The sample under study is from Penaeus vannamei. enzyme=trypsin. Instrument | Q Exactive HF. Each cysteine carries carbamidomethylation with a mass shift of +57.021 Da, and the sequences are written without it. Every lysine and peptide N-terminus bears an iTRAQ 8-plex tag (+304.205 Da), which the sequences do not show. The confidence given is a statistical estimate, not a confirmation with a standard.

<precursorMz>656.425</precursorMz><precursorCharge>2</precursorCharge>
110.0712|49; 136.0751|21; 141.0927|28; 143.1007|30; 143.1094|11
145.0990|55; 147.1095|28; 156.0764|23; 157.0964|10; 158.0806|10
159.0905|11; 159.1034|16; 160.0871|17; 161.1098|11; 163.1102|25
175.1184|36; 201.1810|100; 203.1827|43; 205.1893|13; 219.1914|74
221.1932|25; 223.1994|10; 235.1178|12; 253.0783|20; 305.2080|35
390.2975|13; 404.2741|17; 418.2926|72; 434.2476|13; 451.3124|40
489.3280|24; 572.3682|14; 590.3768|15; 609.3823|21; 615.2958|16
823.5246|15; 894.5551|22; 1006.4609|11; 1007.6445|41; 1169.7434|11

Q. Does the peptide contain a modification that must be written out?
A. No, none.

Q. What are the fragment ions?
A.
m/z 451.31: y1
m/z 609.38: y3
m/z 823.52: y5
m/z 894.56: y6
m/z 418.29: b1
m/z 489.33: b2
m/z 590.38: b3
m/z 572.37: b3-18
m/z 390.30: a1
m/z 305.21: intact tag

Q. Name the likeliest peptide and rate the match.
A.
1. LATLGTK (fairly high)